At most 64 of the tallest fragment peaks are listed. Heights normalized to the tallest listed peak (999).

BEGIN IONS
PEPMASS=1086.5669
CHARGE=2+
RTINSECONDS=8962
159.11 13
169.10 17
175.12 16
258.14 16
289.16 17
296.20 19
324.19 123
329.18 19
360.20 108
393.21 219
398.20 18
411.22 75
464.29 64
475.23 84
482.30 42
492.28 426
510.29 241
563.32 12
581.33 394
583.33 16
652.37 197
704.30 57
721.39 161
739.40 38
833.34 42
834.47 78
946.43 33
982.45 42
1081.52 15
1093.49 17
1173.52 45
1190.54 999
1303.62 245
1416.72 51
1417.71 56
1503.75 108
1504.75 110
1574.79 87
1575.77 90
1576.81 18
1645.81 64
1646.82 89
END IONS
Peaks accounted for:
| m/z | ion |
|---|---|
| 175.12 | y1 |
| 258.14 | int(SVA) |
| 289.16 | y2 |
| 324.19 | b3-NH3 |
| 329.18 | int(SVAA) |
| 360.20 | y3 |
| 411.22 | b4-NH3 |
| 475.23 | y4 |
| 510.29 | b5-NH3 |
| 581.33 | b6-NH3 |
| 652.37 | b7-NH3 |
| 704.30 | y6 |
| 739.40 | b8-NH3 |
| 833.34 | y7 |
| 946.43 | y8 |
| 1093.49 | y9 |
| 1173.52 | y10-NH3 |
| 1190.54 | y10 |
| 1303.62 | y11 |
| 1416.72 | y12 |
| 1503.75 | y13 |
| 1504.75 | y13 13C |
| 1574.79 | y14 |
| 1645.81 | y15 |
| 1646.82 | y15 13C |
Sequence: QLVSVAASLIPFLENDDANR
Certainty: 99%
PTMs: none
Chemical formula: C95H154N26O32
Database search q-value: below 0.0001
Protein match: DNA-directed RNA polymerase subunit beta (rpoB, Q5LMQ5)
Protein positions: 679-698
Taxon: Ruegeria pomeroyi

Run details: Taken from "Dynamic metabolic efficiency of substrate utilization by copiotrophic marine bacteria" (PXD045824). Species in the dataset: Alteromonas macleodii and Ruegeria pomeroyi DSS-3. Recorded for this sample: strain: DSS-3; material: cells; medium: acetate. Digest: trypsin. Instrument = Orbitrap Fusion.